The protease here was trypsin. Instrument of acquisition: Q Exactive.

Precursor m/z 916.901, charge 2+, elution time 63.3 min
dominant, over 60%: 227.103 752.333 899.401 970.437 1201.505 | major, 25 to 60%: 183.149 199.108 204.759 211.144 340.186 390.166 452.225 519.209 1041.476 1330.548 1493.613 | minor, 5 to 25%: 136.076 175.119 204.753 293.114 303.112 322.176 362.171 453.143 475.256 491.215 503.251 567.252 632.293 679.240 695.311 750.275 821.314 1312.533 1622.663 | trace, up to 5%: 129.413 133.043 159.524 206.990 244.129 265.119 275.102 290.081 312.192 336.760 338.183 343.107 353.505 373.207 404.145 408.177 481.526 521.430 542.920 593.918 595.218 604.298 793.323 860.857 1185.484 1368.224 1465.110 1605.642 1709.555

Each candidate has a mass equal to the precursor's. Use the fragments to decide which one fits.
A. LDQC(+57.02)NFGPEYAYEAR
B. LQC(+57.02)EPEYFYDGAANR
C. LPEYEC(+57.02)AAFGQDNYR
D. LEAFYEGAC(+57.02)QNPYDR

C, sequence LPEYEC(+57.02)AAFGQDNYR. For the b and y ions, the match counts are 1 for A, 1 for B, 17 for C and 1 for D.

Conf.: very strong
Annotation:
227.103	internal PE
752.333	y6
1201.505	y10
970.437	y8
899.401	y7
452.225	y3
340.186	b3
1041.476	y9
1330.548	y11
390.166	internal PEY
199.108	internal PE-CO
1493.613	y12
211.144	b2
183.149	a2
519.209	internal PEYE
136.076	imm. Y
175.119	y1
1622.663	y13
567.252	y4
293.114	internal EY
475.256	a4
632.293	b5
503.251	b4
453.143	internal YEC(+57.02)
750.275	internal PEYEC(+57.02)A
322.176	b3-H2O
695.311	y5
679.240	internal PEYEC(+57.02)
1312.533	y11-H2O
303.112	internal C(+57.02)AA
265.119	internal EY-CO
604.298	a5
133.043	imm. C(cam)
1605.642	y13-NH3
275.102	internal EY-H2O
290.081	internal EC(+57.02)
338.183	y2
312.192	a3